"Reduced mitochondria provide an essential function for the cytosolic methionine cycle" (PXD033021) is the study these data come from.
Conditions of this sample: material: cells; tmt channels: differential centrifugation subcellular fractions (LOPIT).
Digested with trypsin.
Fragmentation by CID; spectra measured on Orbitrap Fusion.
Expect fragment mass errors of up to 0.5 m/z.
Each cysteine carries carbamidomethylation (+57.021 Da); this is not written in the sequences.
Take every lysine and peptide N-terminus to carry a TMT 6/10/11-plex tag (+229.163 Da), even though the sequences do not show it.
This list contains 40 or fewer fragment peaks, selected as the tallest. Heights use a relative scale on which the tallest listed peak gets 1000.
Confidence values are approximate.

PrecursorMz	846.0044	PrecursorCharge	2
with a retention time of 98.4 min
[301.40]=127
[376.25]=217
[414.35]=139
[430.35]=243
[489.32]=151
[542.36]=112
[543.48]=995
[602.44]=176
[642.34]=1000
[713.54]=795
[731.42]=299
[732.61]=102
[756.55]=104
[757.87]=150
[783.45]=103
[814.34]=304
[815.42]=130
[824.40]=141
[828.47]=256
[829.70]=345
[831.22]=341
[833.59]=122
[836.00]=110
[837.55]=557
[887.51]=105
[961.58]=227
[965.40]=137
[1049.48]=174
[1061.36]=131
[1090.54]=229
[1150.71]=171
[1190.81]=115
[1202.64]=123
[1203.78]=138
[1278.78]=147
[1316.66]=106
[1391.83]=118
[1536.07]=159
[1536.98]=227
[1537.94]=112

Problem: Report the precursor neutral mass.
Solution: Evaluating 2 × (m/z − 1.00728) gives 1689.994 Da.

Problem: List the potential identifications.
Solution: ALQTSTEEILK
Chance of being right: 0.99

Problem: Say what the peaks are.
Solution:
376.25,y1
489.32,y2
602.44,y3
731.42,y4
961.58,y6
414.35,b2
542.36,b3
1202.64,b9
814.34,b6-17
732.61,y4 iso1
815.42,b6-17 iso1

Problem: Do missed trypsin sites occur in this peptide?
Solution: Missed cleavages: none.